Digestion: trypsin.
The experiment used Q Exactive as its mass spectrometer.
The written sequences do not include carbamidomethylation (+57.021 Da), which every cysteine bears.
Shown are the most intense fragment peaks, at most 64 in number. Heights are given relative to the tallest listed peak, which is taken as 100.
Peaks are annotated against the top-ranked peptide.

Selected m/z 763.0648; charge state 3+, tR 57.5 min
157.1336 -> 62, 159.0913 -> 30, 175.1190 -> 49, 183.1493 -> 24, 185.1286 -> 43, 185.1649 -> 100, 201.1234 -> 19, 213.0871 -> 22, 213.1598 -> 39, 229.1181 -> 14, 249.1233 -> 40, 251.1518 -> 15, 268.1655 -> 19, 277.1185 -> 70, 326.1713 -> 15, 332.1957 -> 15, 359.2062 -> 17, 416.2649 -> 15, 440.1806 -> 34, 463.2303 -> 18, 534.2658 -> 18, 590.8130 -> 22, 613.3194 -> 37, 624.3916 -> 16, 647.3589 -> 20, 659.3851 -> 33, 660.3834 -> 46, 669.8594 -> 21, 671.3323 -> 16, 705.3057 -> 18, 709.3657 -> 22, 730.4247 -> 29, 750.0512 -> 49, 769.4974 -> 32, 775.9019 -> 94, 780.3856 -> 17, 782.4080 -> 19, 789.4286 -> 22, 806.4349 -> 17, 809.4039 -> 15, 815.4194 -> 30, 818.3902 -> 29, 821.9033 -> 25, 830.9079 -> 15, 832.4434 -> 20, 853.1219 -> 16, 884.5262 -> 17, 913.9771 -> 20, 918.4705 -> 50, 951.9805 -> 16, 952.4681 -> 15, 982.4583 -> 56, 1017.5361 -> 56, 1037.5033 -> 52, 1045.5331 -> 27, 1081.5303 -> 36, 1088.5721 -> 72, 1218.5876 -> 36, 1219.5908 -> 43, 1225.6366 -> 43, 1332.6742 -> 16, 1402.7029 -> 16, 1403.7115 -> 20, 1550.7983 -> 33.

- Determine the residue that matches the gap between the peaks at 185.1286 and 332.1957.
  The gap equals 147.0671 and corresponds to phenylalanine (F), which has a residue mass of 147.0684.

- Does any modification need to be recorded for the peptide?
  Negative.

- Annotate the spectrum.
  y1 +R 175.1190, y5 660.3834, y6 +E 789.4286, y7 +E 918.4705, y8 +V 1017.5361, y9 +A 1088.5721, y10 +H 1225.6366, y10^2 613.3194, y11^2 +I 669.8594, y13 +PD 1550.7983, y13^2 775.9019, y14^2 +L 832.4434, y15^2 +Y 913.9771, b2 +AL 185.1286, b3 +F 332.1957, a2 157.1336, internal LPD 326.1713, internal FEY 440.1806, internal PDIH 463.2303, internal PDIHA 534.2658

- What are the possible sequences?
  ALFEYLPDIHAVEEPQFLR (confidence 0.99)